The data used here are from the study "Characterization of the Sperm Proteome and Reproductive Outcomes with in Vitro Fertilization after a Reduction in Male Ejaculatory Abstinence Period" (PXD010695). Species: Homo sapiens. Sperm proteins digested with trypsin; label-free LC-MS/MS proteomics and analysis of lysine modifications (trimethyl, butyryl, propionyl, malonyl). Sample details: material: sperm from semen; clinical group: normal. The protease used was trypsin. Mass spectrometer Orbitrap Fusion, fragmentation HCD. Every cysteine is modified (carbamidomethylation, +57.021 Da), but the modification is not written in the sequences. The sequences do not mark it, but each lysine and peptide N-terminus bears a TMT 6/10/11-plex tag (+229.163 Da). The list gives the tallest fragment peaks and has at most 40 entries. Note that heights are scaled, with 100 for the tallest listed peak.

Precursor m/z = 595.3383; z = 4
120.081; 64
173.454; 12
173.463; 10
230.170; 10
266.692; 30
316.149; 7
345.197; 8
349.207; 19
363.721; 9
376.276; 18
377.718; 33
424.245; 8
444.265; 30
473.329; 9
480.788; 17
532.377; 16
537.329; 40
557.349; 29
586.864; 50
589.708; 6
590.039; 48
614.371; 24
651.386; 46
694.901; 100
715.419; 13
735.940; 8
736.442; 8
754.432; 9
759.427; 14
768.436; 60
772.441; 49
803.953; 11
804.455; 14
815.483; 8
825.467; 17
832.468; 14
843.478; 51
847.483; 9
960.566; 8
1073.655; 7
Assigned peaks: [(694.90, "y10^2+"), (120.08, "Imm-F"), (768.44, "y11^2+"), (843.48, "b7"), (586.86, "y8^2+"), (772.44, "b6"), (651.39, "y9^2+"), (537.33, "y7^2+"), (266.69, "y2^2+"), (444.27, "b2"), (557.35, "b3"), (614.37, "b4"), (825.47, "b7-H2O"), (480.79, "y6^2+"), (532.38, "y2"), (804.46, "y12^2+ isotope"), (832.47, "y13^2+"), (759.43, "y4-NH3"), (715.42, "b5"), (803.95, "y12^2+"), (230.17, "intact tag"), (754.43, "b6-H2O"), (847.48, "y5"), (960.57, "y6"), (815.48, "a7"), (424.25, "y5^2+"), (345.20, "b1"), (1073.66, "y7"), (316.15, "SEV internal")]
Rank 1: DVLGTGAFSEVILAEDKR
Confidence: 99%
Error: -0.7 ppm
Bonds covered: 14 of 17
Species: Homo sapiens